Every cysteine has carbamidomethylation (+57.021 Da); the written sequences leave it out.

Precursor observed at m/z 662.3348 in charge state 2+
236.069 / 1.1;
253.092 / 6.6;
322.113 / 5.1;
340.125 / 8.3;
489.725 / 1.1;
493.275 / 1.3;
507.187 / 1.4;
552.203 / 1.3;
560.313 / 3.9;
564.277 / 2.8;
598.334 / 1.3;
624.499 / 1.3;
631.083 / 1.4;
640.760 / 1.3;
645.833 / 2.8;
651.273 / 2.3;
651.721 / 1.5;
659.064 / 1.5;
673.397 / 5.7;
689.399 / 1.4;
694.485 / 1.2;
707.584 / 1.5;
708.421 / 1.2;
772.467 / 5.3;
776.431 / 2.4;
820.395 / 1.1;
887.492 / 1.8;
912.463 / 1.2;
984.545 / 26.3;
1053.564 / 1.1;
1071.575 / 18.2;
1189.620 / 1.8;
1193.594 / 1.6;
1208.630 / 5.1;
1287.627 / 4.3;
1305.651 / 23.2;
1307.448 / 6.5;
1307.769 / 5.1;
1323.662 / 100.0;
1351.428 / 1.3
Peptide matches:
- DHSHGLAAFRGR (moderate, 65%)
- DHSSNTLLPPSR (very low, 10%)
The fragments do not clearly separate these candidates.
Neutral mass: 1322.655 Da
Marked peaks for the leading candidate: b2 253.092, b3-H2O 322.113, b3 340.125, y9 984.545, y10-H2O 1053.564, y10 1071.575, y11 1208.630, precursor 1323.662

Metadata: Organism(s): Mus musculus. Conditions of this sample: treatment: proximity-dependent biotinylation of Lima1 interactors; extract: anti-biotin antibody enrichment of biotinylated peptides. The protease here was trypsin. The instrument used was timsTOF Pro. Multiply charged fragments may be listed at their singly charged m/z, since the data were charge-deconvoluted.